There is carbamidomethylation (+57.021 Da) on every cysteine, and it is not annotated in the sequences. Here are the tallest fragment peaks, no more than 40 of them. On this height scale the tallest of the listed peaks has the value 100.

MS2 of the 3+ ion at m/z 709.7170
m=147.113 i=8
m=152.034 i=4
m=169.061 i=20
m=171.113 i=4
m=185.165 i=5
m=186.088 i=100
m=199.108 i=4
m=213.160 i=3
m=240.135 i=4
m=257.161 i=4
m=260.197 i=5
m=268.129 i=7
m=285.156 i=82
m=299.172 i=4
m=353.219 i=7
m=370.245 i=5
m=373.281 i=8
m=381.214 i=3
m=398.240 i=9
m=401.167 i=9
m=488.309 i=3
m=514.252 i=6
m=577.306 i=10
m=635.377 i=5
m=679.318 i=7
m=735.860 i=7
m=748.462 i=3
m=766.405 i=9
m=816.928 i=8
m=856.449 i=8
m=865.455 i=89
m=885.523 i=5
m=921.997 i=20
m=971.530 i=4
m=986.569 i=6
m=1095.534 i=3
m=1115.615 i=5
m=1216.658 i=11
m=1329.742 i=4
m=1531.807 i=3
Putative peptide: GQVLPTSDLTETHIFDLIK [0.99]
Elemental formula: C96H155N23O31 | Calculated monoisotopic mass: 2126.1259 Da | Mass error: +1.5 ppm | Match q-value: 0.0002 | Organism: Pristionchus pacificus | Order taken from the database: G1-Q2, S7-D8
Assigned peaks: [(147.113, "y1"), (260.197, "y2"), (373.281, "y3"), (488.309, "y4"), (635.377, "y5"), (748.462, "y6"), (885.523, "y7"), (986.569, "y8"), (1115.615, "y9"), (1216.658, "y10"), (1329.742, "y11"), (1531.807, "y13"), (766.405, "y13(2+)"), (816.928, "y14(2+)"), (865.455, "y15(2+)"), (921.997, "y16(2+)"), (971.530, "y17(2+)"), (186.088, "b2"), (285.156, "b3"), (398.240, "b4"), (856.449, "y15-H2O(2+)"), (169.061, "b2-NH3"), (268.129, "b3-NH3"), (381.214, "b4-NH3"), (257.161, "a3"), (370.245, "a4"), (171.113, "internal-PT-CO"), (185.165, "internal-VL-CO"), (199.108, "internal-PT"), (213.160, "internal-VL"), (401.167, "internal-PTSD"), (514.252, "internal-PTSDL")]

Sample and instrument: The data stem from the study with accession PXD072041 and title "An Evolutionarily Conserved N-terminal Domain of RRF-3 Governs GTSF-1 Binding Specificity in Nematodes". The study's record names Caenorhabditis briggsae and Pristionchus pacificus. Sample details: material: whole animals (gravid adults); genotype: wild type; treatment: IgG control (rabbit IgG); time: adult; extract: immunoprecipitation. Protease used: trypsin. Instrument: Q Exactive Plus; fragmentation: HCD.